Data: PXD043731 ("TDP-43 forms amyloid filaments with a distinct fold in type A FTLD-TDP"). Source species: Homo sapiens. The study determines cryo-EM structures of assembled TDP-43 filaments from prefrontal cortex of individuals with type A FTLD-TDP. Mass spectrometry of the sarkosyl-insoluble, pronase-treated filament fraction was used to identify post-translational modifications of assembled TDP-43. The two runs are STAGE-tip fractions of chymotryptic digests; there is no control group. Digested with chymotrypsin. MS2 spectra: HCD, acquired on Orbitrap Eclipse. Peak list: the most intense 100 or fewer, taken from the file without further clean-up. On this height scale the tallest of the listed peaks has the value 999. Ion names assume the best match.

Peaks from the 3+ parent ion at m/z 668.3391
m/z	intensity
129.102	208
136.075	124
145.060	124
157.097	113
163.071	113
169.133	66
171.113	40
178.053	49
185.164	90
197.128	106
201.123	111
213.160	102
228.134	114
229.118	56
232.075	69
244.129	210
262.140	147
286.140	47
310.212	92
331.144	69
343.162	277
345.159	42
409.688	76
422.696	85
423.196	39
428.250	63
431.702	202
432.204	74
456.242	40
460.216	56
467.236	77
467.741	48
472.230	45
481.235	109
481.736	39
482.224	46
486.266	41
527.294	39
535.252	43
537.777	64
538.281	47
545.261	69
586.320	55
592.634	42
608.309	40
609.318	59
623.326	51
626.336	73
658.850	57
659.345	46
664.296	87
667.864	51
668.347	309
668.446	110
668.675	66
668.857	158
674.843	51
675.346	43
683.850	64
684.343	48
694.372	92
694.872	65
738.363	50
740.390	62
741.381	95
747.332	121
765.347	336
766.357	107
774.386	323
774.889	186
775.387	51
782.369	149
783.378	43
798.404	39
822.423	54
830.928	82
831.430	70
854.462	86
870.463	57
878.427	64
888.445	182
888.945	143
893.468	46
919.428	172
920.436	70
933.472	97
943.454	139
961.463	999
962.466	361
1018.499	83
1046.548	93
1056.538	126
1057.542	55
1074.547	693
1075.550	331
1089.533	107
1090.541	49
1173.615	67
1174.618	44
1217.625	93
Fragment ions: y7-NH3 at 765.347, y14^2 at 774.386, b4 at 343.162, y14^2 13C at 774.889, y16^2 at 888.445, y8 at 919.428, y7 at 782.369, y16^2 13C at 888.945, immonium Y at 136.075, b3 at 228.134, y10 at 1089.533, y7-NH3 13C at 766.357, y11 at 1217.625, y13^2 at 694.372, y9 at 1018.499, y15^2 at 830.928, y15^2 13C at 831.430, y8 13C at 920.436, internal C[Carbamidomethyl]AV at 331.144, y13^2 13C at 694.872, a5 at 428.250, y11^2 at 609.318, y12^2 at 658.850, y8^2 at 460.216, y15-NH3^2 at 822.423, y14^2 13C2 at 775.387, y10 13C at 1090.541, internal GLD at 286.140, y4 at 482.224, y7 13C at 783.378, y16^3 at 592.634, internal IC[Carbamidomethyl]A at 345.159, b5 at 456.242
Best hit: GGLDIC[Carbamidomethyl]AVKAVHGKDGKDY (prob. 0.99)
Modifications: carbamidomethylation on C6; Calculated mass: 2001.9942 Da; Explained intensity: 31%; Bond coverage: 11 of 18; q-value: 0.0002; Source protein: Synapsin-2 (SYN2, Q92777); Residues: 365-383; Organism: Homo sapiens; Neutral mass: 2001.995 Da; Residues whose order the peaks leave open: G1-L3, G13-D15, G16-Y19